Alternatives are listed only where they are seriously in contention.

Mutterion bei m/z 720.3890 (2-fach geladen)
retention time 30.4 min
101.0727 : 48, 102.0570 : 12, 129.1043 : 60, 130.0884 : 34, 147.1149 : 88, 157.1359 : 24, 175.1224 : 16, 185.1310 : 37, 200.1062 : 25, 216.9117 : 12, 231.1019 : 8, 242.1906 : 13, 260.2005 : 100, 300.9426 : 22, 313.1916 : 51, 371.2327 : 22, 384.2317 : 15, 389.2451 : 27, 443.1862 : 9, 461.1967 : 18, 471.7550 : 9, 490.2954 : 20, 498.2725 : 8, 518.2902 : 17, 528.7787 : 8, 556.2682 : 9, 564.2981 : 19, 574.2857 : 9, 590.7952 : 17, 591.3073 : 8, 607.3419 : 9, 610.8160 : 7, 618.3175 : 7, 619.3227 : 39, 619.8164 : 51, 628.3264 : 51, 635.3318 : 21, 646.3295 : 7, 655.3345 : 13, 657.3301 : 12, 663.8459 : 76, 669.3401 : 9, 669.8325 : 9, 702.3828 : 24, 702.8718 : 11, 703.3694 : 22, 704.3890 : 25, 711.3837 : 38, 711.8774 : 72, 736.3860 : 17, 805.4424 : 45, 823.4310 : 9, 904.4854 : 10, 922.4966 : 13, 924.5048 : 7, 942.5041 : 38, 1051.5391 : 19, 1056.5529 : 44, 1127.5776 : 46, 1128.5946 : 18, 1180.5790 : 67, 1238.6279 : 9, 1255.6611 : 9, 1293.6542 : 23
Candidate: IAQANHTSVEELK, probability 99%
Mods: none | Chemical formula: C61H102N18O22 | Monoisotopic mass: 1438.7416 Da | Matched intensity: 83% | Bond coverage: 11 of 12 | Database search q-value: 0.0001
Annotated peaks:
* 260.2005 = y2+
* 147.1149 = y1+
* 663.8459 = y12++
* 711.8774 = p-NH3++
* 1180.5790 = b11+
* 129.1043 = y1-H2O+
* 619.8164 = y11-NH3++
* 628.3264 = y11++
* 313.1916 = b3+
* 101.0727 = imm(Q)
* 1127.5776 = y10+
* 805.4424 = y7+
* 1056.5529 = y9+
* 619.3227 = y11-H2O++
* 711.3837 = p-H2O++
* 942.5041 = y8+
* 185.1310 = b2+
* 130.0884 = y1-NH3+
* 389.2451 = y3+
* 200.1062 = internal-AQ
* 704.3890 = y6+
* 157.1359 = a2+
* 1293.6542 = b12+
* 371.2327 = y3-H2O+
* 635.3318 = b6+
* 1051.5391 = b10+
* 564.2981 = y10++
* 736.3860 = b7+
* 518.2902 = y4+
* 590.7952 = b11++
* 384.2317 = b4+
* 242.1906 = y2-H2O+
* 922.4966 = b9+
* 655.3345 = y12-NH3++
* 102.0570 = imm(E)
* 904.4854 = b9-H2O+
* 471.7550 = y8++
* 1238.6279 = y11-NH3+
* 607.3419 = a6+
* 528.7787 = y9++
* 498.2725 = b5+

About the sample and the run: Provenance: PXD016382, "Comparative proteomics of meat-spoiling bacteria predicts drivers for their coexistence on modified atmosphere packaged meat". Conditions of this sample: material: bacterial cells; medium: meat simulation medium; time: exponential growth phase. Protein cleavage by trypsin. For these measurements the instrument was Q Exactive HF-X and fragmentation was done by HCD.